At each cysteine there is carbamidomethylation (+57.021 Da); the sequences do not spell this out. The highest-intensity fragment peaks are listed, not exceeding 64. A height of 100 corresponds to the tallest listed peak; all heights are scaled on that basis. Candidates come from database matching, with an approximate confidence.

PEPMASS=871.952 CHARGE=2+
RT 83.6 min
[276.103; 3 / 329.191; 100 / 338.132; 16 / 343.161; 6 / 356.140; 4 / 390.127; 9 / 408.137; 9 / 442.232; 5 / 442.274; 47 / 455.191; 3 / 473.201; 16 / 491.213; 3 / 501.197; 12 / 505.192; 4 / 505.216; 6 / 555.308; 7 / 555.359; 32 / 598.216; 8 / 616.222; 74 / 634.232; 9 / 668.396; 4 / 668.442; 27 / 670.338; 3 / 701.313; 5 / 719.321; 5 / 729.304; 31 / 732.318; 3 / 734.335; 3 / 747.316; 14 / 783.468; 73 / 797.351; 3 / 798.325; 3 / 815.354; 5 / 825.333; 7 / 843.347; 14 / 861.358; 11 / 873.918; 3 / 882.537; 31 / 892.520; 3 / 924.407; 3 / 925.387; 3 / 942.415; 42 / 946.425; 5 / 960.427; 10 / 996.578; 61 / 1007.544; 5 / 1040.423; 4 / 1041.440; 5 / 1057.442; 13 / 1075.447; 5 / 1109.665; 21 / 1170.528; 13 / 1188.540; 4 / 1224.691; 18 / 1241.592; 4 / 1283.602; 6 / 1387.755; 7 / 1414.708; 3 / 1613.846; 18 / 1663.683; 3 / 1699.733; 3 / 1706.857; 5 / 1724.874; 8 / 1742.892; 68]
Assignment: EPEYDLNVDILLPGR
Conf.: tentative
Alternatives: EPEYDLNVDLLLPGR [tentative]
Precursor neutral mass: 1741.889 Da
Peaks accounted for, assuming the first:
329.19,y3
442.27,y4
555.36,y5
668.44,y6
783.47,y7
882.54,y8
996.58,y9
1109.67,y10
1224.69,y11
1387.76,y12
1613.85,y14
356.14,b3
634.23,b5
747.32,b6
861.36,b7
960.43,b8
1075.45,b9
1188.54,b10
1414.71,b12
338.13,b3-H2O
501.20,b4-H2O
616.22,b5-H2O
729.30,b6-H2O
843.35,b7-H2O
942.42,b8-H2O
1057.44,b9-H2O
1170.53,b10-H2O
1283.60,b11-H2O
719.32,a6
1742.89,p
343.16,int DLN
390.13,int EYD-H2O
408.14,int EYD
505.19,int PEYD
732.32,int PEYDLN

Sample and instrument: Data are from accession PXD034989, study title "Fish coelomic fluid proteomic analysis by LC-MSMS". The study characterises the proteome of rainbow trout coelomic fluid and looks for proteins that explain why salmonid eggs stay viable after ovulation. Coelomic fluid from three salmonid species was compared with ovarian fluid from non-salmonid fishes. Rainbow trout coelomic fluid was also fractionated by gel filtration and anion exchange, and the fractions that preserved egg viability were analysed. The proteins had been digested by trypsin. Measurements were performed with timsTOF Pro as the instrument.